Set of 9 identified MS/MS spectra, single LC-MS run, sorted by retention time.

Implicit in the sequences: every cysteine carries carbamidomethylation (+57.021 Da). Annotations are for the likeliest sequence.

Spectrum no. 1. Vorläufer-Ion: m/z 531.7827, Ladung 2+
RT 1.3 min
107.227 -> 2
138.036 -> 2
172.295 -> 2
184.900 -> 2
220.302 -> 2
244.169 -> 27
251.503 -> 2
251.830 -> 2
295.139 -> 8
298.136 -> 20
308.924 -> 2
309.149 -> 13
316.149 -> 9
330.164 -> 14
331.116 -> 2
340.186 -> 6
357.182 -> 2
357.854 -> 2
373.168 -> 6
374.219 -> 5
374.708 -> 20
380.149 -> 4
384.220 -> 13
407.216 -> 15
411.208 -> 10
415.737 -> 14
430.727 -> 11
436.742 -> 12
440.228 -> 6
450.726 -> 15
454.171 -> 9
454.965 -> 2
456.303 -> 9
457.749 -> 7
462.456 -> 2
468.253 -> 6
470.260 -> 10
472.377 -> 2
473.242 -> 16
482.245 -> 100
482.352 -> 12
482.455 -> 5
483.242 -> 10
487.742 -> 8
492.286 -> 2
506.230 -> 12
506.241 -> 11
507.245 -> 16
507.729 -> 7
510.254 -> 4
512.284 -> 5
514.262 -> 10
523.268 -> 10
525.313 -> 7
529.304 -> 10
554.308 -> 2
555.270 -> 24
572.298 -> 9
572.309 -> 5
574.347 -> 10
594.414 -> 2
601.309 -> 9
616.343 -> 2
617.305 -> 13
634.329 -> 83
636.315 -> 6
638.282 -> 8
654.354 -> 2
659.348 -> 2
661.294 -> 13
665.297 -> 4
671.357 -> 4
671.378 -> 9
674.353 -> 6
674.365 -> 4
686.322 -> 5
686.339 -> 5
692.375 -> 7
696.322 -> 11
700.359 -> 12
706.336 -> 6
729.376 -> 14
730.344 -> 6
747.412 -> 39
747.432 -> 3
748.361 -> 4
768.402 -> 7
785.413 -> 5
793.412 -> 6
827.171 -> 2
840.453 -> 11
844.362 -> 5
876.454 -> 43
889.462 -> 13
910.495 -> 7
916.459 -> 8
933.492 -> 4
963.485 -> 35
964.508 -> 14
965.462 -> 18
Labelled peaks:
  298.136 b3-H2O
  316.149 b3
  330.164 internal SEL
  374.219 y6++
  473.242 y8-H2O++
  482.245 y8++
  506.241 y4
  523.268 precursor-NH3++
  617.305 y5-NH3
  634.329 y5
  654.354 b6-NH3
  671.378 b6
  747.412 y6
  768.402 b7-NH3
  785.413 b7
  876.454 y7
  916.459 b8
  963.485 y8
Call: VSELKNNMK
Estimated probability: 0.99
Modifications: none
Chemical formula: C44H79N13O15S

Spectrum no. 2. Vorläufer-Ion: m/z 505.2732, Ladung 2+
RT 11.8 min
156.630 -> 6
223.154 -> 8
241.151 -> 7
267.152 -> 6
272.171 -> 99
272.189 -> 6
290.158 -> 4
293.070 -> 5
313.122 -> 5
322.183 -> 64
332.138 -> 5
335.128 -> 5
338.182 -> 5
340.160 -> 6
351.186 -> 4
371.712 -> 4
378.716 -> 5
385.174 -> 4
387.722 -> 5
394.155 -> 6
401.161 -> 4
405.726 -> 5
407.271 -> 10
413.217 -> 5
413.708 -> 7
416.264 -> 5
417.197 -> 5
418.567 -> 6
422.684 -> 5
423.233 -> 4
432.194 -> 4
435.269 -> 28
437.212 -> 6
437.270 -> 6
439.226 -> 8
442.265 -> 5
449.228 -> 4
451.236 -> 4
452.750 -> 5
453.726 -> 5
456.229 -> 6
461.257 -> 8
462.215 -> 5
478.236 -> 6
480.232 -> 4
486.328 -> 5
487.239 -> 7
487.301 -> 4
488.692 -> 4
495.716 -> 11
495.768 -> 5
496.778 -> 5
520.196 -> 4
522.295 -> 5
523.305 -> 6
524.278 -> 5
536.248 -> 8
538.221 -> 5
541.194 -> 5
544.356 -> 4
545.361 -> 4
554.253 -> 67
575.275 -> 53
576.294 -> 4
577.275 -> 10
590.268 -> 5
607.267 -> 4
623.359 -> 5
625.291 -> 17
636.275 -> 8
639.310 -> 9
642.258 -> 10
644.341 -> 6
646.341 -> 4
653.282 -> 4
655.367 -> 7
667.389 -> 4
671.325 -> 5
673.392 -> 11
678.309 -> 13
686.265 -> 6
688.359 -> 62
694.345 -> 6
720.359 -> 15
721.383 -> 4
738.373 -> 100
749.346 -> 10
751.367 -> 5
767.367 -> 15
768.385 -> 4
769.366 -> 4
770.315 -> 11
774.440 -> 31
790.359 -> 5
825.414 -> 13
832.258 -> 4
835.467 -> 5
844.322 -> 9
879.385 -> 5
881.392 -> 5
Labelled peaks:
  272.171 y2
  322.183 b3
  338.182 internal HIS
  401.161 internal STDP
  407.271 a4
  413.217 y7++
  417.197 internal ISTD
  435.269 b4
  439.226 internal HIST
  522.295 b5
  575.275 y5
  623.359 b6
  671.325 y6-NH3
  688.359 y6
  720.359 b7-H2O
  738.373 b7
  825.414 y7
Call: LAHISTDPR
Estimated probability: 0.99
Modifications: none
Chemical formula: C43H72N14O14

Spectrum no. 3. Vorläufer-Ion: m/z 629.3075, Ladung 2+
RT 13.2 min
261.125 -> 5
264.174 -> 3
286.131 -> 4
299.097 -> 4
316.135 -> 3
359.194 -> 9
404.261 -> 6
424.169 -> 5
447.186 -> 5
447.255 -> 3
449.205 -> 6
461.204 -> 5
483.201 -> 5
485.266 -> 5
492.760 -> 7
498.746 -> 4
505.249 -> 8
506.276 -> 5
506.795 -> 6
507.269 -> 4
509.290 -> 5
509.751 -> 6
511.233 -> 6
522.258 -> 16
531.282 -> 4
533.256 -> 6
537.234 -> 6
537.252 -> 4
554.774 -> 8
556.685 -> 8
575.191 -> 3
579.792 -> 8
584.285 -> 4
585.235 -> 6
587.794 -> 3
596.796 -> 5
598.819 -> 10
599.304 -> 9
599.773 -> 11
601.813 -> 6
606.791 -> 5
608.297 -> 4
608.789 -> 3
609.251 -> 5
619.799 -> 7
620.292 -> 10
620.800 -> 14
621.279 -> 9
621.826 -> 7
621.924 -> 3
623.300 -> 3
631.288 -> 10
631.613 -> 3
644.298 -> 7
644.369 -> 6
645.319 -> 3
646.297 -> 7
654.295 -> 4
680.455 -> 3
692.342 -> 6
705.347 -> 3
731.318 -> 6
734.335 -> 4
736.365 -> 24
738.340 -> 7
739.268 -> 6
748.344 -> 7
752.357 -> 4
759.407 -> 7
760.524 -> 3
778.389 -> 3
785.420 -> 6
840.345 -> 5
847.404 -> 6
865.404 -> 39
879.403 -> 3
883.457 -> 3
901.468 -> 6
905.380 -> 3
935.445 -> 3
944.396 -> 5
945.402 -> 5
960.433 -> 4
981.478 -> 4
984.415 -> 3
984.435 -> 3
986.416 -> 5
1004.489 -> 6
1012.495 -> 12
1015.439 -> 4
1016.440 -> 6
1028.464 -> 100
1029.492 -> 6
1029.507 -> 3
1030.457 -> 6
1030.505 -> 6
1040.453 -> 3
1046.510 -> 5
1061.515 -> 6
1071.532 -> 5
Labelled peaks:
  461.204 internal EVTM
  506.276 y4
  522.258 b4
  533.256 b9-H2O++
  620.800 precursor-NH3++
  623.300 b5
  734.335 b6-H2O
  736.365 y6
  752.357 b6
  847.404 y7-H2O
  865.404 y7
  935.445 b8-NH3
  1028.464 y8
Call: TKYETEVTMR
Estimated probability: 0.99
Modifications: none
Chemical formula: C53H88N14O19S

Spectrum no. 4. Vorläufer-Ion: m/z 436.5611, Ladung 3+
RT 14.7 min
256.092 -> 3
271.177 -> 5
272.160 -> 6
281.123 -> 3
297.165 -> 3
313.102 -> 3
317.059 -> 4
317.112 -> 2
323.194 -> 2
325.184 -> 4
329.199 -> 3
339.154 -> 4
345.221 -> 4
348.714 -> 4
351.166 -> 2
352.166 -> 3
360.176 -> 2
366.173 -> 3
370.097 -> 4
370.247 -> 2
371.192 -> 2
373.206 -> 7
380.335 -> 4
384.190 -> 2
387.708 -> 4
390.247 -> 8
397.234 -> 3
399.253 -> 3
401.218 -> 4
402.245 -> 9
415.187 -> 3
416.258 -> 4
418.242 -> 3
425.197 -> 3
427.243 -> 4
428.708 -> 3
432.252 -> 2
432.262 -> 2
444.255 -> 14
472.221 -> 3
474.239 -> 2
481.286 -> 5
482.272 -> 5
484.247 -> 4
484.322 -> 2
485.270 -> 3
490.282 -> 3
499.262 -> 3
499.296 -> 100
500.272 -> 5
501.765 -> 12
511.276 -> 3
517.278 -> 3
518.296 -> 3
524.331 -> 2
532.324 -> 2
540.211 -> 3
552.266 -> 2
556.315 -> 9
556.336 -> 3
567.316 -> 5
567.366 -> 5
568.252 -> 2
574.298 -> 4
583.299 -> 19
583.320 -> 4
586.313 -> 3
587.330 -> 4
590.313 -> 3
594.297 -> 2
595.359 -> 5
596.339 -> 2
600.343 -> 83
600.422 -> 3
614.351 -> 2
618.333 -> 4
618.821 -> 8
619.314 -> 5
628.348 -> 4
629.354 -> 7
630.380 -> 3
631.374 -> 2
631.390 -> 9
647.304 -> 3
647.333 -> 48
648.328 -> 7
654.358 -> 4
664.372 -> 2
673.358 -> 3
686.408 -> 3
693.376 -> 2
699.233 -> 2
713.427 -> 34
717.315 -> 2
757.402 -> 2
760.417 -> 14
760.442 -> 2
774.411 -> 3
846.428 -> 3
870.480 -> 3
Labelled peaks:
  323.194 y5++
  387.708 y6++
  432.262 y3
  444.255 y7++
  501.765 y8++
  574.298 y9-H2O++
  583.299 y9++
  618.821 y10++
  628.348 y5-NH3
  757.402 y6-NH3
  774.411 y6
  870.480 y7-NH3
Call: AAYDIEVNTRR
Estimated probability: 0.90
Modifications: none
Chemical formula: C55H90N18O19

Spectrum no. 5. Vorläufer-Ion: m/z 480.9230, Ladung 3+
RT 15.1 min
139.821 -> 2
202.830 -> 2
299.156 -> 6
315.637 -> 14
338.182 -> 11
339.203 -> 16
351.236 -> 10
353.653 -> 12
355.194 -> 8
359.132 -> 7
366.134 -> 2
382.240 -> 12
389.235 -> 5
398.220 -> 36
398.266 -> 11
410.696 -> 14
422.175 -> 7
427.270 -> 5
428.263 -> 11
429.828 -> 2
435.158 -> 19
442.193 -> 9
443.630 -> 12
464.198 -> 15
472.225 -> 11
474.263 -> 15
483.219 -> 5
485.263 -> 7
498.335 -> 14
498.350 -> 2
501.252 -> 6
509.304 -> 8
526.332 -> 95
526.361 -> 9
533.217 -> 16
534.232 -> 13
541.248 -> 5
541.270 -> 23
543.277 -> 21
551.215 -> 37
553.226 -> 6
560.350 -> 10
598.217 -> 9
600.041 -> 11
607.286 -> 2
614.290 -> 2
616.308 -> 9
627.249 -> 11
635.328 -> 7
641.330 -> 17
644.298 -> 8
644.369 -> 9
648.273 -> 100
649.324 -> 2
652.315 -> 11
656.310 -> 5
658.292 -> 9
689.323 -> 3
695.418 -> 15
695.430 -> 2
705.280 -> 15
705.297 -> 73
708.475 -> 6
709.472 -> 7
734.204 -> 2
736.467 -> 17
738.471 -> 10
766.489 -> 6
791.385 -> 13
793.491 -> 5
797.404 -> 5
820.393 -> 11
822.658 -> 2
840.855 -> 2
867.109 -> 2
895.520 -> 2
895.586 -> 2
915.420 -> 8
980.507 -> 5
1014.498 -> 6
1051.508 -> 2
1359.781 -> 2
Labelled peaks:
  315.637 y5-H2O++
  422.175 y3
  427.270 b4
  498.335 a5
  509.304 b5-NH3
  526.332 b5
  533.217 y4-H2O
  551.215 y4
  648.273 y5
  705.297 y6
  708.475 a7
  736.467 b7
  793.491 b8
  915.420 y8
  1014.498 y9
Call: KVAQVPLGPECSR
Estimated probability: 0.99
Modifications: only the fixed ones
Chemical formula: C61H105N19O19S

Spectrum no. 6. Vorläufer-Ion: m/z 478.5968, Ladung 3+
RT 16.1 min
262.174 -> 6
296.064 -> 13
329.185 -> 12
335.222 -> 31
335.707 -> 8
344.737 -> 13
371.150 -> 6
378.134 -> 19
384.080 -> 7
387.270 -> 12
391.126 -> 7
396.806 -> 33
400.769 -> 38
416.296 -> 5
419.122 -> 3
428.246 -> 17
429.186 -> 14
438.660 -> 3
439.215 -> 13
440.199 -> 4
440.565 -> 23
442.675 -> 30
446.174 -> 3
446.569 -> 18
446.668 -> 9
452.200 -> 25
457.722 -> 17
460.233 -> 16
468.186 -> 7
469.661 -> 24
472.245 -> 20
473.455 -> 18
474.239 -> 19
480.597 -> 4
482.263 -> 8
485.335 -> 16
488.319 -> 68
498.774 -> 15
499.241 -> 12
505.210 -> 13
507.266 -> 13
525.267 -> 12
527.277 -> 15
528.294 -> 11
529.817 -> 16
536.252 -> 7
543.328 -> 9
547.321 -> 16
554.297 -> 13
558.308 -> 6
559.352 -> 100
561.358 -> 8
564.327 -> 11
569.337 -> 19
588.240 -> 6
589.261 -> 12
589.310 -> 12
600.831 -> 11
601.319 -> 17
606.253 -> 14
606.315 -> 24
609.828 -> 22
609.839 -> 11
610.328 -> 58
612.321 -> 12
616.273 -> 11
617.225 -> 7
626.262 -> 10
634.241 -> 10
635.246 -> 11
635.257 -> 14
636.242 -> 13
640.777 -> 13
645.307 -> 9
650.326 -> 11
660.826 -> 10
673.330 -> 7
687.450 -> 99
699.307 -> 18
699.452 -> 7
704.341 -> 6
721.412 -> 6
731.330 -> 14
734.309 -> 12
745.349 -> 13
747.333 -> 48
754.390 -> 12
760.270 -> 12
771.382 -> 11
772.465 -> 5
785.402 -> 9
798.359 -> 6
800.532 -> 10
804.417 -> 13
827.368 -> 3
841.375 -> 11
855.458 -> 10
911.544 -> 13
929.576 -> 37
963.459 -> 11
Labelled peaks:
  335.222 y6-H2O++
  387.270 y3
  400.769 y7++
  419.122 internal CEE
  488.319 y4
  505.210 b4
  529.817 y9++
  559.352 y5
  600.831 y10-H2O++
  601.319 y10-NH3++
  606.253 a5
  609.828 y10++
  617.225 b5-NH3
  634.241 b5
  687.450 y6
  747.333 b6
  800.532 y7
  929.576 y8
Call: SKCEEIKATVIR
Estimated probability: 0.99
Modifications: only the fixed ones
Chemical formula: C60H108N18O20S

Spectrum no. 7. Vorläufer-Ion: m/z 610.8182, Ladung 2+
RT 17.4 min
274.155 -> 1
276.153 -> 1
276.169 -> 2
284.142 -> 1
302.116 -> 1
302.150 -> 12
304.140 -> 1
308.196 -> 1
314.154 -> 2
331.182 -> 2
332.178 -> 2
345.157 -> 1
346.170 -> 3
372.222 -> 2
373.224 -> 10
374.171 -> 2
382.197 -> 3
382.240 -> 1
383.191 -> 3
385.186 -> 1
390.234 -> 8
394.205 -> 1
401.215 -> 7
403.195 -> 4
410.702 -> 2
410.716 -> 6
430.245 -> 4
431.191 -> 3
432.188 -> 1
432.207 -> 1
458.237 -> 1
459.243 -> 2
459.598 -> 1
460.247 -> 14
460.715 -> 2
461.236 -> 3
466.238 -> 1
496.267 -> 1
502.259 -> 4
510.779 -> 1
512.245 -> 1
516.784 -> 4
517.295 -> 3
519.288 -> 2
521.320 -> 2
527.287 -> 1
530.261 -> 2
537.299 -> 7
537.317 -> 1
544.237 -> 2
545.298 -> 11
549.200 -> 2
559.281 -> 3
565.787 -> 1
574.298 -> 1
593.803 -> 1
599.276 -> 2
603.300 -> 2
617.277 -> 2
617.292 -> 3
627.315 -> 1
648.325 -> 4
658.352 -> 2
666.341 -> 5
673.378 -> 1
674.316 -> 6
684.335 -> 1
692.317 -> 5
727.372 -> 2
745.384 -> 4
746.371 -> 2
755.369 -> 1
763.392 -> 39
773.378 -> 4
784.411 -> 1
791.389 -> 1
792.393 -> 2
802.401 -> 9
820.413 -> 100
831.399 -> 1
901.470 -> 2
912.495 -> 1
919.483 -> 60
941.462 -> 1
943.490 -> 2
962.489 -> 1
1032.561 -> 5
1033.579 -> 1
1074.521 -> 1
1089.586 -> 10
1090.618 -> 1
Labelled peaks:
  274.155 a3
  276.169 internal FK
  284.142 b3-H2O
  302.150 b3
  372.222 y3-H2O
  373.224 a4
  374.171 internal PEF
  382.197 y6++
  383.191 internal VGPE
  390.234 y3
  401.215 b4
  410.716 y7++
  430.245 a5
  431.191 internal GPEF
  458.237 b5
  460.247 y8++
  502.259 internal PEFK
  516.784 y9++
  519.288 y4-H2O
  537.299 y4
  545.298 y10++
  617.292 internal PEFKD
  648.325 y5-H2O
  666.341 y5
  684.335 b7
  745.384 y6-H2O
  746.371 y6-NH3
  763.392 y6
  802.401 y7-H2O
  820.413 y7
  831.399 b8
  901.470 y8-H2O
  919.483 y8
  1032.561 y9
  1074.521 b10
  1089.586 y10
Call: MGIVGPEFKDK
Estimated probability: 0.99
Modifications: none
Chemical formula: C55H89N13O16S

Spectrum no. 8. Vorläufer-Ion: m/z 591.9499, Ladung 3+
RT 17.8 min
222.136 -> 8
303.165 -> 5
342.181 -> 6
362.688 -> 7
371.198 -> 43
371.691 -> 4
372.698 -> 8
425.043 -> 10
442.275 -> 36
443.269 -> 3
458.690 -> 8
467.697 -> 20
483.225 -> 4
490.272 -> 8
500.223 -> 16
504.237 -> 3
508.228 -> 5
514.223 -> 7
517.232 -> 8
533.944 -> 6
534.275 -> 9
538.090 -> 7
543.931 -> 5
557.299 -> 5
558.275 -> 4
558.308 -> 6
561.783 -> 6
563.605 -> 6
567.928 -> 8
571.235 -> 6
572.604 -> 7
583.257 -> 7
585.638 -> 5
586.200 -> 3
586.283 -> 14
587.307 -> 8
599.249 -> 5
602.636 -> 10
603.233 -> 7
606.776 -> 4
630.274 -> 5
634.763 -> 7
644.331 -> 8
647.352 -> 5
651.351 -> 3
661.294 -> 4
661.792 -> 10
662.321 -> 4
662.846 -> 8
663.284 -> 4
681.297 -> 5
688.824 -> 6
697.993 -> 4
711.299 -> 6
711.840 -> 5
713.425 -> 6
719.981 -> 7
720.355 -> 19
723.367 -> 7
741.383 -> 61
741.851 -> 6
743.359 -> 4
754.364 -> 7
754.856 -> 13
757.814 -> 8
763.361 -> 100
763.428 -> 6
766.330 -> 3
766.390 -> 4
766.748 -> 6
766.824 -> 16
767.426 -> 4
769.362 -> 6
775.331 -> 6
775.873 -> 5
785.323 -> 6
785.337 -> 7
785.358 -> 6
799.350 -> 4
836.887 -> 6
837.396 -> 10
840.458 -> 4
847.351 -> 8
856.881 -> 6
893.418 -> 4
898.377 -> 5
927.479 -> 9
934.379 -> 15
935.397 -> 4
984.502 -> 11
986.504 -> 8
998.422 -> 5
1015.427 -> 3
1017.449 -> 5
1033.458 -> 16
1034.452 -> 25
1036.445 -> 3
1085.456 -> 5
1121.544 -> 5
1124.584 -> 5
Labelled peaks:
  362.688 y7-NH3++
  371.198 y7++
  442.275 y4
  458.690 b9-H2O++
  467.697 b9++
  508.228 b10-H2O++
  517.232 b10++
  557.299 y5
  586.283 precursor-NH3+++
  644.331 y6
  662.321 y13++
  723.367 y7-H2O
  741.383 y7
  754.364 y15-H2O++
  754.856 y15-NH3++
  763.361 y15++
  836.887 y16++
  837.396 y16++ isotope
  840.458 y8
  847.351 b8
  927.479 y9
  934.379 b9
  984.502 y10
  1015.427 b10-H2O
  1033.458 b10
  1121.544 y11
Call: TFSDTTHGSVPSDPLGR
Estimated probability: 0.99
Modifications: none
Chemical formula: C75H116N22O28

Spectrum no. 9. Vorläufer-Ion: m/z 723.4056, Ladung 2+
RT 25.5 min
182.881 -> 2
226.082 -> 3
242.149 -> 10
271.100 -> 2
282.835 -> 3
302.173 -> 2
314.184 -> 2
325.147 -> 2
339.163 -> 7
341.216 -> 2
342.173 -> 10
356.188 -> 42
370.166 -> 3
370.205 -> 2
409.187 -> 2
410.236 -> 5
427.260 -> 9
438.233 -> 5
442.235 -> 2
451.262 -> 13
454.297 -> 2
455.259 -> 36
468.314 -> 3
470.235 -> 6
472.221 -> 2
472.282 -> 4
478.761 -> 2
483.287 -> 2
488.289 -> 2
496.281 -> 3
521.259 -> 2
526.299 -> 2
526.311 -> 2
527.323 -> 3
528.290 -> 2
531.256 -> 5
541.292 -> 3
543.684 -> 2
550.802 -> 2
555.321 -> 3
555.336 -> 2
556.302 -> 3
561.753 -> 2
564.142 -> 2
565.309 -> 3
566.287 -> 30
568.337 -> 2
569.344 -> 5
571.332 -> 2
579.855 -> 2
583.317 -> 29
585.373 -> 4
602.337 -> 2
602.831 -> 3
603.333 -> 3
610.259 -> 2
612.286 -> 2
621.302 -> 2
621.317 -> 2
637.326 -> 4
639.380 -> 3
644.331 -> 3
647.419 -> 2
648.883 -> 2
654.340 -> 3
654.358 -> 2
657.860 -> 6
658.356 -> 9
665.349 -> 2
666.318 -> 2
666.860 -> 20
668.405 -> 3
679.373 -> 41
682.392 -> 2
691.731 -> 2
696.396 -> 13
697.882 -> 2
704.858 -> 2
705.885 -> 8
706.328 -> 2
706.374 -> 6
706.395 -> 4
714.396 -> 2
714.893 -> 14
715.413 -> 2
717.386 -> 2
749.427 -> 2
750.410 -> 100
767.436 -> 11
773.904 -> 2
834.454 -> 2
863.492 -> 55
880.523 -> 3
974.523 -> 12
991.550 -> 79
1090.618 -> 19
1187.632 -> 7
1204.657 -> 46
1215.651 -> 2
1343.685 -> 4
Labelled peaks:
  242.149 b2
  339.163 b3-NH3
  341.216 internal VQI
  342.173 internal QNV
  356.188 b3
  438.233 b4-NH3
  451.262 y3
  455.259 b4
  470.235 internal QNVQ
  496.281 y8++
  555.321 a5
  565.309 b5-H2O
  566.287 y4
  583.317 b5
  602.831 y10++
  603.333 y10++ isotope
  657.860 y11-H2O++
  658.356 y11-NH3++
  666.860 y11++
  668.405 a6
  679.373 y5
  696.396 b6
  714.396 precursor-H2O++
  714.893 precursor-NH3++
  749.427 b7-H2O
  750.410 y6
  767.436 b7
  863.492 y7
  880.523 b8
  974.523 y8-NH3
  991.550 y8
  1090.618 y9
  1187.632 y10-NH3
  1204.657 y10
Call: LQNVQIALDYLR
Estimated probability: 0.99
Modifications: none
Chemical formula: C65H108N18O19

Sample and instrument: Sample origin: Homo sapiens. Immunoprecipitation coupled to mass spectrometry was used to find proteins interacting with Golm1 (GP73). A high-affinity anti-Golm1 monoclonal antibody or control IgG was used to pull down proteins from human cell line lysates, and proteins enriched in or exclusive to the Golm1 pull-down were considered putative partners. Conditions of this sample: strain: HIEC-6; treatment: control IgG pull-down; extract: immunoprecipitation. The peptides come from proteins digested with trypsin. The mass spectrometer used for acquisition was Bruker Daltonics timsTOF series.